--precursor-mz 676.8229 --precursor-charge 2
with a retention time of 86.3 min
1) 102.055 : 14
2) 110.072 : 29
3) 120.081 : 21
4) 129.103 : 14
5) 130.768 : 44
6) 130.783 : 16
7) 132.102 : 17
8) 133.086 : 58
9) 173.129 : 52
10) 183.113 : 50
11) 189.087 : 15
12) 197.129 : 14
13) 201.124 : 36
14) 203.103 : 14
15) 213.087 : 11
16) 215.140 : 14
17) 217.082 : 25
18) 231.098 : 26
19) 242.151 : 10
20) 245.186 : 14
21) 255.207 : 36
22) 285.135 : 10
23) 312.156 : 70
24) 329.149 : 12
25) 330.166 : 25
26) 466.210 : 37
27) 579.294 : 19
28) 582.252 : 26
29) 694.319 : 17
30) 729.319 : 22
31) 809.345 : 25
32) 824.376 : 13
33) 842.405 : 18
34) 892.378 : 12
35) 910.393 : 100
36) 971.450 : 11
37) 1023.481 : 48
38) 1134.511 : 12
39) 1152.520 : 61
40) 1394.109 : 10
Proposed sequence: VTEITDDLHFY
How sure: firm, 99%
Calculated monoisotopic mass: 1351.6296 Da
Mass error: +1.2 ppm
Matched intensity: 71%
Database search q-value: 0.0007
Protein match: Staphylococcal nuclease domain-containing protein 1 (SND1, Q7KZF4)
Taxon: Homo sapiens
Neutral mass: 1351.631 Da
Residues the ladder does not order: V1-T2, F10-Y11
Interpreted peaks: 910.393 [y7], 312.156 [b3-H2O], 1152.520 [y9], 173.129 [a2], 183.113 [b2-H2O], 1023.481 [y8], 466.210 [y3], 201.124 [b2], 110.072 [Imm-H], 231.098 [int. TE], 217.082 [int. TD], 330.166 [b3], 809.345 [y6], 120.081 [Imm-F], 579.294 [y4], 694.319 [y5], 189.087 [int. TD-CO], 102.055 [Imm-E], 215.140 [int. IT], 197.129 [int. IT-H2O], 203.103 [int. TE-CO], 329.149 [y2], 892.378 [y7-H2O], 1134.511 [y9-H2O], 213.087 [int. TE-H2O], 285.135 [int. HF]

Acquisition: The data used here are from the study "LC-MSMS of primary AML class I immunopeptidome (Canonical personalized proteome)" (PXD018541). Sample from Homo sapiens. Sample details: material: leukemic blasts; clinical group: acute myeloid leukemia; extract: MHC class I peptides. Digestion enzyme: none used. Spectra from Q Exactive HF.